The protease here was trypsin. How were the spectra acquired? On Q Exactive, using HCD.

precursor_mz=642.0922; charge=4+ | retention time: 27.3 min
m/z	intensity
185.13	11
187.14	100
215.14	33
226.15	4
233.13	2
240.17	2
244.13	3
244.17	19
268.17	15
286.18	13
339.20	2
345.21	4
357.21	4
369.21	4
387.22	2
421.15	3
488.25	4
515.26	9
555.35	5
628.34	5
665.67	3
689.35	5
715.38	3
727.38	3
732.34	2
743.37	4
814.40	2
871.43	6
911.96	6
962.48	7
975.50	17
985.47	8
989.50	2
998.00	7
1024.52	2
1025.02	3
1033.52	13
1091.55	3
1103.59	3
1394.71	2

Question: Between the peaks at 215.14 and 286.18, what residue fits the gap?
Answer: Measured gap 71.04 versus residue mass 71.04: a match to alanine (A).

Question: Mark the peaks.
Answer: 244.17 is y2 +PK, 345.21 is y3 +T, 555.35 is y5 +PL, 715.38 is y6 +C[Carbamidomethyl], 975.50 is y8 +PY, 488.25 is y8²⁺, 1103.59 is y9 +K, 1394.71 is y11 +YQ, 911.96 is y15²⁺, 962.48 is y16²⁺ +T, 998.00 is y17²⁺ +A, 665.67 is y17³⁺, 1033.52 is y18²⁺ +A, 689.35 is y18³⁺, 215.14 is b2 +TL, 286.18 is b3 +A, 387.22 is b4 +T, 226.15 is y2-H2O, 989.50 is y17-NH3²⁺, 1024.52 is y18-H2O²⁺, 1025.02 is y18-NH3²⁺, 268.17 is b3-H2O, 369.21 is b4-H2O, 187.14 is a2, 185.13 is int LA, 244.13 is int DK, 357.21 is int ATIA, 421.15 is int PYC[Carbamidomethyl], 732.34 is int PYC[Carbamidomethyl]PLT

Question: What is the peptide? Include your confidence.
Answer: {"TLATIAATGQDKYQKPYC[Carbamidomethyl]PLTPK": "99%"}

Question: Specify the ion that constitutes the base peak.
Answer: The peak at m/z 187.14 is assigned to a2, which represents the first 2 residues (TL), charge 1+, minus CO.

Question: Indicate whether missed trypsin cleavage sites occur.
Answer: 1; cleavage was missed after K12.

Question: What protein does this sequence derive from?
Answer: Acetylornithine aminotransferase (argD, A3DGK8, Acetivibrio thermocellus), residues 143 to 165.